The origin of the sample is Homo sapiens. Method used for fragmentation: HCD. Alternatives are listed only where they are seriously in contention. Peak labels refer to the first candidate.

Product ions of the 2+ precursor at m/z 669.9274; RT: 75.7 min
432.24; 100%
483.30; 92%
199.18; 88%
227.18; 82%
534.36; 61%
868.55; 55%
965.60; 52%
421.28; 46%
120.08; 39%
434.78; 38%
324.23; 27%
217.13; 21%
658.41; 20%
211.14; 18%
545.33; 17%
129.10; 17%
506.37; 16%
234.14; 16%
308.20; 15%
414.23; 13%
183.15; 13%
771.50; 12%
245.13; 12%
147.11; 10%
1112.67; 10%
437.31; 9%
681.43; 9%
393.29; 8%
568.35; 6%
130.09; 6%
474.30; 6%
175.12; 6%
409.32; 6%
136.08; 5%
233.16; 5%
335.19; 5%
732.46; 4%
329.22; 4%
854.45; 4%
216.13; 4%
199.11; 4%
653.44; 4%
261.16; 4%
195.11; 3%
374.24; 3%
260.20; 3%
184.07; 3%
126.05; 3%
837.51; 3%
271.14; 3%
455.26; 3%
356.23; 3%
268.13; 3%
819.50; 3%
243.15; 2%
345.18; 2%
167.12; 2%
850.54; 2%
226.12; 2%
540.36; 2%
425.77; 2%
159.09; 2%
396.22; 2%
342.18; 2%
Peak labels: 147.11 [y1] | 234.14 [y2] | 335.19 [y3] | 432.24 [y4] | 545.33 [y5] | 658.41 [y6] | 771.50 [y7] | 868.55 [y8] | 434.78 [y8++] | 965.60 [y9] | 483.30 [y9++] | 1112.67 [y10] | 227.18 [b2] | 374.24 [b3] | 568.35 [b5] | 681.43 [b6] | 129.10 [y1-H2O] | 130.09 [y1-NH3] | 216.13 [y2-H2O] | 414.23 [y4-H2O] | 850.54 [y8-H2O] | 425.77 [y8-H2O++] | 474.30 [y9-H2O++] | 356.23 [b3-H2O] | 199.18 [a2] | 540.36 [a5] | 653.44 [a6] | 167.12 [int PP-CO] | 183.15 [int PL-CO] | 195.11 [int PP] | 199.11 [int PT] | 211.14 [int PL] | 217.13 [int FP-CO] | 233.16 [int LF-CO] | 245.13 [int FP] | 261.16 [int LF] | 308.20 [int PPL] | 324.23 [int PLL] | 342.18 [int FPP] | 421.28 [int PPLL] | 437.31 [int PLLI] | 455.26 [int LFPP] | 534.36 [int PPLLI] | 120.08 [Imm-F]
Leading candidate: ILFPPLLIPTSK - very high
Precursor error: +6.0 ppm | Share of listed intensity explained: 92% | Cleavages seen: 10 of 11 | Organism: Homo sapiens